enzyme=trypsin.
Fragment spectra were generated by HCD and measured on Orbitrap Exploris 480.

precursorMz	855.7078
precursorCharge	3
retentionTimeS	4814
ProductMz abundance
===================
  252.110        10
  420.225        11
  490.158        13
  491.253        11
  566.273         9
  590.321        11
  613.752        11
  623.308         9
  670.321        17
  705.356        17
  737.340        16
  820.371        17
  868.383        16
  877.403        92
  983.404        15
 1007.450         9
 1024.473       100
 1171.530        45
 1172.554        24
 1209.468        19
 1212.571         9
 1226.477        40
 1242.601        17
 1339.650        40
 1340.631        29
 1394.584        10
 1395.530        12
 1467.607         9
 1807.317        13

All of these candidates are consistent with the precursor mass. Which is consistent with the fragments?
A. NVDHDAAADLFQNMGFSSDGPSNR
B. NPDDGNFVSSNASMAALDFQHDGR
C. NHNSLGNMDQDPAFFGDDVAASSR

(C)

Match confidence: very high
Annotated peaks: y10 = 1024.473; y9 = 877.403; y11 = 1171.530; y13 = 1339.650; b11 = 1226.477; b11-NH3 = 1209.468; y8 = 820.371; y13 2+ = 670.321; y7 = 705.356; b7 = 737.340; b8 = 868.383; b9 = 983.404; y4 = 420.225; b11 2+ = 613.752; y5 = 491.253; y6 = 590.321; b13 = 1394.584; b2 = 252.110; y10-NH3 = 1007.450; b5 = 566.273